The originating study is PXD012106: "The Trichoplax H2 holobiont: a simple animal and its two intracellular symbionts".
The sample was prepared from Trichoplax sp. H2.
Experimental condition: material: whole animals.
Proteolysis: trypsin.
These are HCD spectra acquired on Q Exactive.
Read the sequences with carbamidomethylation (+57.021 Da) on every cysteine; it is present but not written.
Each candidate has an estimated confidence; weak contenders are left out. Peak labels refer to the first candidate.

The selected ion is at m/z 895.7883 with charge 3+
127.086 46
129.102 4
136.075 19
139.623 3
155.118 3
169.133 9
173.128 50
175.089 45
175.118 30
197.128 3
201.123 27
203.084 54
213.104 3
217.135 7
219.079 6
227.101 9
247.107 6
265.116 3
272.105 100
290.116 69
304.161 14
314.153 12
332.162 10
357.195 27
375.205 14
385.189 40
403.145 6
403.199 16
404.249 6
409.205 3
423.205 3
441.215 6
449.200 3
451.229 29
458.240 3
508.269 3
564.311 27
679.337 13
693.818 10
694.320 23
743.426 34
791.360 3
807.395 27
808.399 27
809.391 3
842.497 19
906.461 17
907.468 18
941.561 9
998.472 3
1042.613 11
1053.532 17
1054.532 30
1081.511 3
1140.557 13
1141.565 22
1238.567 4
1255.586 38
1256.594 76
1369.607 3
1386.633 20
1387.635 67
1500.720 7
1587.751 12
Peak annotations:
  129.102 y1-H2O
  136.075 imm Y
  201.123 y2-NH3
  404.249 y4
  743.426 y7
  842.497 y8
  941.561 y9
  998.472 b9-H2O
  1042.613 y10
  1141.565 b20 2+
Best hit: ELLHFMGTSTFSEYTVVPEISVAK 0.60